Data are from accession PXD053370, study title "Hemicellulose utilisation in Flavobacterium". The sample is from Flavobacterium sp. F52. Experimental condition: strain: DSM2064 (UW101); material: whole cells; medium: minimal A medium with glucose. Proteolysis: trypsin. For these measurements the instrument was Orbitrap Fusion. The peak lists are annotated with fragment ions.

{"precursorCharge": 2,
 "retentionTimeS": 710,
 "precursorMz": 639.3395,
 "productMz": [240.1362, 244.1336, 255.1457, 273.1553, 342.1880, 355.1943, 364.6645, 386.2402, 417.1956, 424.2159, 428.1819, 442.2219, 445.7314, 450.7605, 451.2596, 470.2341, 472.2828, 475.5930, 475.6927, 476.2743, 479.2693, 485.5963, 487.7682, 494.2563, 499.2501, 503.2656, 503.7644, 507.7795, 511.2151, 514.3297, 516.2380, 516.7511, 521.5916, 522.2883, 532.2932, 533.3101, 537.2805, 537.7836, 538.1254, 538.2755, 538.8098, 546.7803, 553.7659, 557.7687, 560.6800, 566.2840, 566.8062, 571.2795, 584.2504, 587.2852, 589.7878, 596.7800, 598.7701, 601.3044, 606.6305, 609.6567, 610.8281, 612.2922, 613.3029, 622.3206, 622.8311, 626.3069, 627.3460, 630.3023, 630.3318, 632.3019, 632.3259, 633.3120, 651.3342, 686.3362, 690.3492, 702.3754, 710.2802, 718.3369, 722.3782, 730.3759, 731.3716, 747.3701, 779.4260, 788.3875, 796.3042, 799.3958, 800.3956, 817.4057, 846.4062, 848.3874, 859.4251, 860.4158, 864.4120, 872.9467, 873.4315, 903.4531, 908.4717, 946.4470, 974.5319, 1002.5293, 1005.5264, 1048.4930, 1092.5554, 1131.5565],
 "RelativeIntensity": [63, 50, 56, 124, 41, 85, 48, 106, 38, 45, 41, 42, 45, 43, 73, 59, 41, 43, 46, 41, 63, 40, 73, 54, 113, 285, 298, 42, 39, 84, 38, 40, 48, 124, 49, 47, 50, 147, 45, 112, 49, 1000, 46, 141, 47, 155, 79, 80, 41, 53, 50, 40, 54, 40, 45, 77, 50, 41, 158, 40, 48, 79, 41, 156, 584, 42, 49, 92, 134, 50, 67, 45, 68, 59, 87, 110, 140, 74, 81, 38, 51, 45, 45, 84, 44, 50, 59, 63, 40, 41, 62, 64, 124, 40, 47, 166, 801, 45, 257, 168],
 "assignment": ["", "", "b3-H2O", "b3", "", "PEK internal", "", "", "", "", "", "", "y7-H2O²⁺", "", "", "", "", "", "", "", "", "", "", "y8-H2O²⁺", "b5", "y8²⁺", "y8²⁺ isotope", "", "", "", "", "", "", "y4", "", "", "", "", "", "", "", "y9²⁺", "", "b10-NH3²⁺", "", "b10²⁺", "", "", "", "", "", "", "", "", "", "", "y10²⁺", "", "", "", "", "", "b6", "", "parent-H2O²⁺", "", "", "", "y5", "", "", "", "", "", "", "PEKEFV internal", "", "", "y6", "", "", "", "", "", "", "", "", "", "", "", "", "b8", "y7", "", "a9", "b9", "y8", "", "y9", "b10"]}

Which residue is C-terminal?
The residue is lysine (K).

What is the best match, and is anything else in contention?
GKSPEKEFVEK
Probability correct: 0.99

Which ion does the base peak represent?
Identity of m/z 546.7803: y9²⁺ - the last 9 residues (SPEKEFVEK), charge 2+.